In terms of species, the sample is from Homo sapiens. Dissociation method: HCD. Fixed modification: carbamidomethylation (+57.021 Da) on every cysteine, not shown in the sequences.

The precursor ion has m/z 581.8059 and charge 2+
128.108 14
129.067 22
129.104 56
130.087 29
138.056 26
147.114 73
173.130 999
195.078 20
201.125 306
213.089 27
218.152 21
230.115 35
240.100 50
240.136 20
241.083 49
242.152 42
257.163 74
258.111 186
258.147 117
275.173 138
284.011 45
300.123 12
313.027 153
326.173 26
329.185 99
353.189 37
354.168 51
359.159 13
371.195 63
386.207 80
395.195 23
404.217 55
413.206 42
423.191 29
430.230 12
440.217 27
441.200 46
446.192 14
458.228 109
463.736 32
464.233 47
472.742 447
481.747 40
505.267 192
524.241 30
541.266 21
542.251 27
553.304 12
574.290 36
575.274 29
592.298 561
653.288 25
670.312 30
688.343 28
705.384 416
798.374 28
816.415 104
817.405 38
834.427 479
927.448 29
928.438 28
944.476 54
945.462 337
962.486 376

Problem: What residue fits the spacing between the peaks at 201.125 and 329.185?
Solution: Observed difference: 128.060. Matching residue: glutamine (Q). Residue mass: 128.059.

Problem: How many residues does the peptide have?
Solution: 10 residues.

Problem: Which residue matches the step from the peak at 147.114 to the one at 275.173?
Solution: The gap amounts to 128.059; the matching residue is glutamine (Q) at residue mass 128.059.

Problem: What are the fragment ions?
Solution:
147.114 → y1 +K
275.173 → y2 +Q
404.217 → y3 +E
505.267 → y4 +T
592.298 → y5 +S
705.384 → y6 +L
834.427 → y7 +E
962.486 → y8 +Q
481.747 → y8^2+
201.125 → b2 +SL
329.185 → b3 +Q
458.228 → b4 +E
129.104 → y1-H2O
130.087 → y1-NH3
257.163 → y2-H2O
258.147 → y2-NH3
386.207 → y3-H2O
574.290 → y5-H2O
575.274 → y5-NH3
816.415 → y7-H2O
817.405 → y7-NH3
944.476 → y8-H2O
945.462 → y8-NH3
472.742 → y8-H2O^2+
440.217 → b4-H2O
441.200 → b4-NH3
553.304 → b5-H2O
173.130 → a2
430.230 → a4
230.115 → internal QE-CO
240.100 → internal QE-H2O
242.152 → internal LQ
258.111 → internal QE
359.159 → internal TEQ
371.195 → internal LQE
446.192 → internal STEQ

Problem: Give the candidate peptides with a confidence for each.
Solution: SLQELSTEQK
ID confidence: 0.99
Other candidates: none in contention

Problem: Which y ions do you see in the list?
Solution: y1, y2, y3, y4, y5, y6, y7 and y8.